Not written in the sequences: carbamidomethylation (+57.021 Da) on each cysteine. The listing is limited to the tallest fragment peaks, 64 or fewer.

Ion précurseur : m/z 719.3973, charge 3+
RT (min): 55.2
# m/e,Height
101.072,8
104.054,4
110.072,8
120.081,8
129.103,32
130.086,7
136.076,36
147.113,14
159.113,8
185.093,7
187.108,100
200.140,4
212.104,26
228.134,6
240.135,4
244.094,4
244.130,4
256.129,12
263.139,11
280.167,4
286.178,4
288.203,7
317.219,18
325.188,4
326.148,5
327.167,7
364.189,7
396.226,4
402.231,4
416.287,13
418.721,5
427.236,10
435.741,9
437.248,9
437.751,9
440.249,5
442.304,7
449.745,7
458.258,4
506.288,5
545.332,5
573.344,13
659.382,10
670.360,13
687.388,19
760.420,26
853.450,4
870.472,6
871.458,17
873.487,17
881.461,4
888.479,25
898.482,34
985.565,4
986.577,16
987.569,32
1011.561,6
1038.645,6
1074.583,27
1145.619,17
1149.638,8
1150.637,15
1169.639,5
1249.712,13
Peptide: KTVLMNPNIASVQTNEVGLK
P(correct): 0.99
Modified residues: none; Calculated mass: 2155.1671 Da; Error: +1.4 ppm; Intensity explained: 63%; Cleavages seen: 13 of 19; Protein: Carbamoyl-phosphate synthase [ammonia], mitochondrial (CPS1, P31327); Location: 458-477; Taxon: Homo sapiens; Measured neutral mass: 2155.170 Da
Matched peaks: immonium Q 101.072; immonium M 104.054; y1-H2O+ 129.103; y1-NH3+ 130.086; y1+ 147.113; y3++ 159.113; internal-SV 187.108; internal-NI-CO 200.140; internal-NP 212.104; internal-NI 228.134; internal-NE 244.094; y3+ 317.219; internal-PNI 325.188; internal-NPN 326.148; internal-PNIA 396.226; y4+ 416.287; y8-H2O++ 435.741; b4+ 442.304; b8++ 449.745; b9++ 506.288; y5+ 545.332; b5+ 573.344; b6-NH3+ 670.360; b6+ 687.388; y7+ 760.420; y8-H2O+ 870.472; y8-NH3+ 871.458; b8-NH3+ 881.461; y8+ 888.479; b8+ 898.482; b9+ 1011.561; y10+ 1074.583; y11+ 1145.619; b11+ 1169.639

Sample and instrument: The sample derives from Homo sapiens. Experimental condition: material: liver tissue; method: LC-MS/MS, Q Exactive HF. Fragmentation type: HCD.